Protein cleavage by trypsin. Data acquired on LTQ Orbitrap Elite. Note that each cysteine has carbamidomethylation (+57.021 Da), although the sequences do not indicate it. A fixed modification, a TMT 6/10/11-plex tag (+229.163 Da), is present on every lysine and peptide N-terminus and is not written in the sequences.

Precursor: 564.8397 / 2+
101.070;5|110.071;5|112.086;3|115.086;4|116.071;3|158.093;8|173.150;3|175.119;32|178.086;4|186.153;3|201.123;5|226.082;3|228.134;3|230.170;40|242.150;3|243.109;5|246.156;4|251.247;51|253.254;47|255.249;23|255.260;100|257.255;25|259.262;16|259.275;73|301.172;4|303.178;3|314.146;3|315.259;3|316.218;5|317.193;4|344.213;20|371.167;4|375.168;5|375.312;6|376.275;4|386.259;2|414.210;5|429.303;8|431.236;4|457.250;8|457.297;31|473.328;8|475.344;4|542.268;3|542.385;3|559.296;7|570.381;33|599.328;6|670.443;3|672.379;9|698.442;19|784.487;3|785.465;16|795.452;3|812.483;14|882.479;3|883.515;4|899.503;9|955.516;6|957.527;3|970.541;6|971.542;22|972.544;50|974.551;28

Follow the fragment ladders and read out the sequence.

The precursor, m/z 564.8397 with charge state 2+, has neutral mass 1127.665 Da.

y series, read from the C-terminus, beginning at water plus a proton (19.018):
y1 175.119: +156.101 = R
y2 246.156: +71.037 = A
y3 317.193: +71.037 = A
y4 431.236: +114.043 = N
y5 559.296: +128.060 = Q
y6 672.379: +113.083 = L/I
y7 785.465: +113.086 = L/I
Subtract the last y ion from the whole peptide (MH+): 343.21 = N with the terminal +229.16

b-ion ladder, read starting at the N-terminus, from a single proton (1.007):
b1 344.213: +343.206 = N with the terminal +229.16
b2 457.297: +113.084 = L/I
b3 570.381: +113.084 = L/I
b4 698.442: +128.061 = Q
b5 812.483: +114.041 = N
b6 883.515: +71.032 = A
Remainder from the last b ion to MH+ minus water: 227.15 = a gap that fits A + R, or L/I + N, or Q + V (order open)

Match = NLLQNAAR, mass (calc.) = 1127.661 Da. The masses do not tell L from I, so that choice is not read from the ladders.

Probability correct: 99%
Explained peaks: 101.070 -> immonium Q, 112.086 -> immonium R-NH3, 158.093 -> y1-NH3, 175.119 -> y1, 230.170 -> whole tag, 246.156 -> y2, 314.146 -> internal QNA, 316.218 -> a1, 317.193 -> y3, 344.213 -> b1, 414.210 -> y4-NH3, 429.303 -> a2, 431.236 -> y4, 457.297 -> b2, 542.268 -> y5-NH3, 542.385 -> a3, 559.296 -> y5, 570.381 -> b3, 670.443 -> a4, 672.379 -> y6, 698.442 -> b4, 784.487 -> a5, 785.465 -> y7, 795.452 -> b5-NH3, 812.483 -> b5, 883.515 -> b6